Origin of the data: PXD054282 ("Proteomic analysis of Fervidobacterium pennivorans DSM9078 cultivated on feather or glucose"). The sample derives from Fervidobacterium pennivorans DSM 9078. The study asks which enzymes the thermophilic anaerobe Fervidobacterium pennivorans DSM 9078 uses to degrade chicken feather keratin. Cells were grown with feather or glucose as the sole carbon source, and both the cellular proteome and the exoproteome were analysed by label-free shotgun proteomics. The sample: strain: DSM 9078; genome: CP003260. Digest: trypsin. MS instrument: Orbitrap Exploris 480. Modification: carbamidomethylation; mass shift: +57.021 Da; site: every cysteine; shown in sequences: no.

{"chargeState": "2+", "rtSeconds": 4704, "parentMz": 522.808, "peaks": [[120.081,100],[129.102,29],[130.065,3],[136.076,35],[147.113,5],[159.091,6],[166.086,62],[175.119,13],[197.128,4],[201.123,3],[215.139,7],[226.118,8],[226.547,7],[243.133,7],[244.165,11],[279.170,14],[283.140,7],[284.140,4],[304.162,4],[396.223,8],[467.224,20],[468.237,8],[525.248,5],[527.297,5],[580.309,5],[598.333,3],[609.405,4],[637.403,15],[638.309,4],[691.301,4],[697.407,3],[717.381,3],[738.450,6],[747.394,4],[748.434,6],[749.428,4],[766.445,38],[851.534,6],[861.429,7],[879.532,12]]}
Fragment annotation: 166.086 = y1 +F, 279.170 = y2 +L, 637.403 = b6, 766.445 = b7 +E, 879.532 = b8 +L, 748.434 = b7-H2O, 609.405 = a6, 738.450 = a7, 851.534 = a8, 215.139 = internal LE-CO, 226.118 = internal PQ, 243.133 = internal LE, 283.140 = internal GPQ, 396.223 = internal LGPQ, 120.081 = immonium F
Potential peptides: {"KLGPQLELF": "65%", "none of these": "35%"}
Precursor neutral mass: 1043.601 Da